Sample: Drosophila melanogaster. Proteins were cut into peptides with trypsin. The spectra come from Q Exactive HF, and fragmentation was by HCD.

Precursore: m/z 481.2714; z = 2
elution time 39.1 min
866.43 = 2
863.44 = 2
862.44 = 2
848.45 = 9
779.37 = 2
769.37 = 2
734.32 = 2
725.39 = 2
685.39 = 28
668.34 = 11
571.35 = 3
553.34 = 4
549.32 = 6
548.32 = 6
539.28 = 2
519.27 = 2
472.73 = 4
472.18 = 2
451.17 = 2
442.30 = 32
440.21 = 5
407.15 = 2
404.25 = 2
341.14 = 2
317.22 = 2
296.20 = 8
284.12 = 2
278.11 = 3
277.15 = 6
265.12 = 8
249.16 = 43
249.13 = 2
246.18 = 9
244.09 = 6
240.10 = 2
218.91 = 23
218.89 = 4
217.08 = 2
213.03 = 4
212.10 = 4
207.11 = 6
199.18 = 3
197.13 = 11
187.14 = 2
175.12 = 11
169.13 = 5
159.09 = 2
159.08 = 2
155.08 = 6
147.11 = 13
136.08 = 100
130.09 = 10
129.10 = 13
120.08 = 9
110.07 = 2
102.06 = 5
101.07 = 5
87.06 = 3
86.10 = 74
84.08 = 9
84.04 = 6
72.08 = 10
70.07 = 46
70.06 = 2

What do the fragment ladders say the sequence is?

Precursor at m/z 481.2714 and 2+, hence neutral mass 960.528 Da.

y-ion series, C-terminus onward, starting at 19.018 (water plus a proton):
y1 147.11: +128.09 = K
y2 246.18: +99.07 = V
y4 442.30: +196.12 = possibly P + V
y5 571.35: +129.05 = E
y6 685.39: +114.04 = N
y7 848.45: +163.06 = Y
Mass difference, last y ion to MH+: 113.09 = L/I

Together the steps give LYNE<196.12>VK, with each open stretch written as its mass. L = Leu or Ile.

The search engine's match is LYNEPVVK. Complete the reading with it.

- PV: calculated 196.121, observed 196.12
Peptide mass: 960.528 Da (calculated).

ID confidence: confident
Peak assignments:
147.11: y1+
246.18: y2+
442.30: y4+
571.35: y5+
685.39: y6+
848.45: y7+
277.15: b2+
129.10: y1-H2O+
130.09: y1-NH3+
553.34: y5-H2O+
249.16: a2+
169.13: PV-CO internal
197.13: PV internal
244.09: NE internal
278.11: YN internal
296.20: PVV internal
440.21: NEPV internal
70.07: immonium P
72.08: immonium V
84.04: immonium E-H2O
84.08: immonium K-NH3
86.10: immonium L/I
87.06: immonium N
102.06: immonium E
136.08: immonium Y